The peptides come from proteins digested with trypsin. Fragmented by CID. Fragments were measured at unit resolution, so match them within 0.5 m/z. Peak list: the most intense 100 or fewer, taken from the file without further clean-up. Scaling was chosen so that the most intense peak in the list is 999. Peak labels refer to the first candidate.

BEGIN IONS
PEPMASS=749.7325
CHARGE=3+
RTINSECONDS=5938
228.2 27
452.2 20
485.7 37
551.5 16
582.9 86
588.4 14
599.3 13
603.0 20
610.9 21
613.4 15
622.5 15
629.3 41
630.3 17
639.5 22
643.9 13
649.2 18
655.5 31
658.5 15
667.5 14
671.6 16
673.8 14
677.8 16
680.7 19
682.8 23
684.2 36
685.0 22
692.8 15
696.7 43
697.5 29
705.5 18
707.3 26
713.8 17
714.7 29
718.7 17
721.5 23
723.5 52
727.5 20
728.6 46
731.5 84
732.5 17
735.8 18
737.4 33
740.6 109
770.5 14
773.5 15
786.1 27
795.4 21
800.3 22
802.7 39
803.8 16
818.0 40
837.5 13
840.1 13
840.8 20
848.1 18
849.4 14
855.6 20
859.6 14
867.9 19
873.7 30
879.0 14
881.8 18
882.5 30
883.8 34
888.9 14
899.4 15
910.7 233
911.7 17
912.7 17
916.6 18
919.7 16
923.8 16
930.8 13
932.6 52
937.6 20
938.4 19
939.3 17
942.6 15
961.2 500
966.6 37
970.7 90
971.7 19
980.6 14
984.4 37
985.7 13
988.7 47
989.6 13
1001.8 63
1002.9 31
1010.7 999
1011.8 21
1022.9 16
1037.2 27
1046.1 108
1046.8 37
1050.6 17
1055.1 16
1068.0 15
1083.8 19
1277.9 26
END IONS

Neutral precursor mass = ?
Computed: 2246.176 Da. Method: (m/z − 1.00728) × 3.

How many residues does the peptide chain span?
Residue count: 21.

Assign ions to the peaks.
970.7 y9, 485.7 y9²⁺, 655.5 y12²⁺ +PEL, 684.2 y13²⁺ +G, 818.0 y15²⁺ +MH, 910.7 y17²⁺ +GQ, 961.2 y18²⁺ +T, 1010.7 y19²⁺ +V, 1046.1 y20²⁺ +A, 228.2 b2 +[Carbamidomethyl]-VA, 582.9 b11²⁺, 639.5 b12²⁺ +L, 795.4 b15²⁺ +PNT, 971.7 y9 13C

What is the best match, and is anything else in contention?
{"[Carbamidomethyl]-VAVTGQMHGPELPNTIEVLGK": "85%"}

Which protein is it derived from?
Glutamate--tRNA ligase (gltX, A6QEI0), residues 453 to 473.